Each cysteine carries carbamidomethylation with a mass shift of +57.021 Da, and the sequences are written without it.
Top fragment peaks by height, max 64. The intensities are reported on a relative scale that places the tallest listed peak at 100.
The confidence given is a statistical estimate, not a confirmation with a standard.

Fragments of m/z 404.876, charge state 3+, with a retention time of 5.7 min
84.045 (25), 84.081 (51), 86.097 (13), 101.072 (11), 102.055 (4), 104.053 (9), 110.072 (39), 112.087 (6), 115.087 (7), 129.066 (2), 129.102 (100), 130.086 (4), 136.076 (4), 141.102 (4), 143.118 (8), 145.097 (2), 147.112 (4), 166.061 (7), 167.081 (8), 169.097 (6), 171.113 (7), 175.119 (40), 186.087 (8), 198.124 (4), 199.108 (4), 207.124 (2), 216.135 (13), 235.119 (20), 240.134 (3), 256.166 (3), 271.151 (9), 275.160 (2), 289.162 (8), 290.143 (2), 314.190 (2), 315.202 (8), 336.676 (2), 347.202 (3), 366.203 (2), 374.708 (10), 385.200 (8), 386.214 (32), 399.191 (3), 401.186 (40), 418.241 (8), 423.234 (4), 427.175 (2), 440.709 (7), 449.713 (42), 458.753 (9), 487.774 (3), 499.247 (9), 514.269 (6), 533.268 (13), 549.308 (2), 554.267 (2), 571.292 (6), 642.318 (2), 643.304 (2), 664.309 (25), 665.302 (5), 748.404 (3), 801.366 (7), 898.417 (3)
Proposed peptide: SKVPHMDKDR, 99%
Modified residues: none
Formula: C50H85N17O16S
Share of listed intensity explained: 47%
From protein: Histidine ammonia-lyase (hutH, Q1D6R1)
Residues: 472-481
Precursor neutral mass: 1211.606 Da
Order not fixed by the main ion series: S1-K2
Peak labels: 84.081 imm K-NH3 | 104.053 imm M | 110.072 imm H | 112.087 imm R-NH3 | 175.119 y1 | 198.124 b2-H2O | 199.108 b2-NH3 | 216.135 b2 | 275.160 b5++ | 290.143 y2 | 315.202 b3 | 401.186 y6++ | 418.241 y3 | 440.709 y7-H2O++ | 449.713 y7++ | 499.247 y8++ | 533.268 y4 | 549.308 b5 | 664.309 y5 | 801.366 y6 | 898.417 y7

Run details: Source species: Myxococcus xanthus DK 1622. Experimental condition: strain: DK1622 derivative. Protease for the digest: trypsin. The instrument was Q Exactive.